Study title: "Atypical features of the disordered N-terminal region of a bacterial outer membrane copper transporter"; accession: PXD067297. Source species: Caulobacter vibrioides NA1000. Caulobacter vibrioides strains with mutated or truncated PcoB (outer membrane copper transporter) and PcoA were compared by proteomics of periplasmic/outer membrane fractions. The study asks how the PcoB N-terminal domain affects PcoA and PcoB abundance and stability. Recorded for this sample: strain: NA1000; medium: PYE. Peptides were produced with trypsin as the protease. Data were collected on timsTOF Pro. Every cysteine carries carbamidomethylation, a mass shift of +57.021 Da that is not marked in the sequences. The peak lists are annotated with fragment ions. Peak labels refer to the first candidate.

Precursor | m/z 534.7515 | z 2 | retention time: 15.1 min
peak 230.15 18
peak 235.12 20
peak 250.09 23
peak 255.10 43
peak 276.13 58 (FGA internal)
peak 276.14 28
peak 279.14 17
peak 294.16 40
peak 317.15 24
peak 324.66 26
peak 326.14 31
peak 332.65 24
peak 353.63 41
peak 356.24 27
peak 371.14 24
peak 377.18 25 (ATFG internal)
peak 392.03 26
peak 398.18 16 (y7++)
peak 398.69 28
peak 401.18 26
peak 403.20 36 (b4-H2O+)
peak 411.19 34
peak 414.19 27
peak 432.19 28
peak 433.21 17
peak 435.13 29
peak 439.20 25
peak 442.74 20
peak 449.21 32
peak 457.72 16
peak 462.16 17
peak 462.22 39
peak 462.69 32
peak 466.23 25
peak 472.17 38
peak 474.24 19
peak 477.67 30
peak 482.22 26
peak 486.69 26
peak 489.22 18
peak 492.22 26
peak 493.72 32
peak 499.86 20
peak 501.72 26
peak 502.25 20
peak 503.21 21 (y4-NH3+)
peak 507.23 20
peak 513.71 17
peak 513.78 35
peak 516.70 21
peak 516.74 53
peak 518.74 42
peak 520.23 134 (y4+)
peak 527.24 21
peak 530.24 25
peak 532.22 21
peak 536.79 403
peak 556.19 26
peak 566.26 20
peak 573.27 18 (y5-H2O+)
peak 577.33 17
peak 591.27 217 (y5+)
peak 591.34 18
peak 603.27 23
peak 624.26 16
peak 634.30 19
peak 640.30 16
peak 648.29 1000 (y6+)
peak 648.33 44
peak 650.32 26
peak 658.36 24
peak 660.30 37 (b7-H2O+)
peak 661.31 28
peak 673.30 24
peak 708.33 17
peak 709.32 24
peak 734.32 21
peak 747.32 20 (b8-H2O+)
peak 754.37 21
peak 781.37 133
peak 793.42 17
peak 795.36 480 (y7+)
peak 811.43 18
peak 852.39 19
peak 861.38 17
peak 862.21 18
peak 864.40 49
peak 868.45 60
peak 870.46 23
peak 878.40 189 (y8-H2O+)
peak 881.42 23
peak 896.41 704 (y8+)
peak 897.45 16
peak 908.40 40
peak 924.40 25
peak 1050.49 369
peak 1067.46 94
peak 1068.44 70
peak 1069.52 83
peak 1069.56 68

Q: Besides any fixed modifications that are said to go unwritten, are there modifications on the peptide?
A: None to report.

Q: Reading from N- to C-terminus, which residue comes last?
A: The residue is arginine (R).

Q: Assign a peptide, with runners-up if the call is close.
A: TATFGAESER - 0.99